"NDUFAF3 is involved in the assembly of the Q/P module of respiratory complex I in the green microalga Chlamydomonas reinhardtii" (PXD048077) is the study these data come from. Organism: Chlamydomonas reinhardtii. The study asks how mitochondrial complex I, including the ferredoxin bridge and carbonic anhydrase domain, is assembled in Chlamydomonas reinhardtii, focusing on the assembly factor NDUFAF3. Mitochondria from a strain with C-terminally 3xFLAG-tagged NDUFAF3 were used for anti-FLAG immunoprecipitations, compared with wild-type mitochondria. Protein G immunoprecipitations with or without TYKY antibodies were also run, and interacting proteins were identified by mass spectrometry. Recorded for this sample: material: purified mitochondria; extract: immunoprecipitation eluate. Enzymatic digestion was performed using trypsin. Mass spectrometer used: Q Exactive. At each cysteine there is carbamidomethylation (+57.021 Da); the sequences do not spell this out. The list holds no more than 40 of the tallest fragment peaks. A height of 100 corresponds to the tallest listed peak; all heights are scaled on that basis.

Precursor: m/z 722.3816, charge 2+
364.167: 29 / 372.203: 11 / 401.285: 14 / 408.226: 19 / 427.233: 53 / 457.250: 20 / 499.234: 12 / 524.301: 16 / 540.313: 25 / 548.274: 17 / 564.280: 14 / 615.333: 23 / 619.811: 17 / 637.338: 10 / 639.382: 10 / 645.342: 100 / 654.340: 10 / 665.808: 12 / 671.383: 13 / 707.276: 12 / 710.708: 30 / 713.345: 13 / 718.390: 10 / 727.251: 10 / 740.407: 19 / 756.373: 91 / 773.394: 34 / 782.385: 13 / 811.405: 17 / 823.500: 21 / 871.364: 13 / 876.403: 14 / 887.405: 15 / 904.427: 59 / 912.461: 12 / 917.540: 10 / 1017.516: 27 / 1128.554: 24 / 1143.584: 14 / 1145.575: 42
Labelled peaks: y3 +GCK at 364.17; y6 +PAL at 645.34; y7 +Q at 773.39; y8 +M at 904.43; y9 +L at 1017.52; y10 +Q at 1145.58; b4 at 427.23; b5 +L at 540.31; y7-NH3 at 756.37; y8-NH3 at 887.41; y10-NH3 at 1128.55; b6-NH3 at 654.34; b7-NH3 at 782.39; int(PALGC) at 499.23
Leading candidate: AVQQLMQPALGCK (very high)
Mods: only the fixed ones; Elemental formula: C61H106N18O18S2; Calculated monoisotopic mass: 1442.7374 Da; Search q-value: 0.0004; From protein: Dynamin-related GTPase (CHLRE_17g724150v5, A0A2K3CQI1); Observed mass: 1442.749 Da